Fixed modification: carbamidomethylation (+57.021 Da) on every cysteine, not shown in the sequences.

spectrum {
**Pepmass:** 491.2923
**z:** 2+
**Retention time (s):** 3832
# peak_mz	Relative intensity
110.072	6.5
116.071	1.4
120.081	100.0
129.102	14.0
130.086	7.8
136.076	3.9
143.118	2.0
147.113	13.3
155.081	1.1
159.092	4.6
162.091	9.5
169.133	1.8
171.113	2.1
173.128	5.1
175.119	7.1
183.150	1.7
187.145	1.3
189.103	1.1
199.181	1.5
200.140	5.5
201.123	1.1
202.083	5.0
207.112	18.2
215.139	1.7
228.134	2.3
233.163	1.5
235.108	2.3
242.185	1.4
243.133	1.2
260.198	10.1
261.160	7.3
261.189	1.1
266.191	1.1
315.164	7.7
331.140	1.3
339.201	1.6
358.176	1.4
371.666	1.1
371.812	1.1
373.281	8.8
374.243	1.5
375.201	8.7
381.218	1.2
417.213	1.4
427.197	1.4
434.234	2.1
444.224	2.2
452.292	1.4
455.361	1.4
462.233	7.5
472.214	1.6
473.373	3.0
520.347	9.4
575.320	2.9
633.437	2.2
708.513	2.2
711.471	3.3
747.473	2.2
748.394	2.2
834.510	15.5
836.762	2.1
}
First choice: FSNLFLLK (99%)
Modifications: none; Chemical formula: C49H76N10O11; Share of listed intensity explained: 74%; Bonds covered: 7 of 7; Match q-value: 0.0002
Peaks accounted for: immonium F = 120.08, y1-H2O = 129.10, y1-NH3 = 130.09, y1 = 147.11, int. NL-CO = 200.14, int. SN = 202.08, a2 = 207.11, int. NL = 228.13, int. LF-CO = 233.16, b2 = 235.11, y2-H2O = 242.19, y2 = 260.20, int. LF = 261.16, int. SNL = 315.16, b3-H2O = 331.14, y3 = 373.28, y6++ = 374.24, int. NLF = 375.20, b4-H2O = 444.22, b4 = 462.23, y4 = 520.35, y5 = 633.44, y6 = 747.47, y7 = 834.51

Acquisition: Sample origin: Apis mellifera. The study asks why honey bees selected for royal jelly production raise far more queens, focusing on sensory differences in nurse bees. Antennal proteomes of nurse bees from unselected Italian bees and royal jelly bees (3 colonies each) were compared by label-free quantification. The peptides come from proteins digested with trypsin. Tandem mass spectra were obtained on Q Exactive.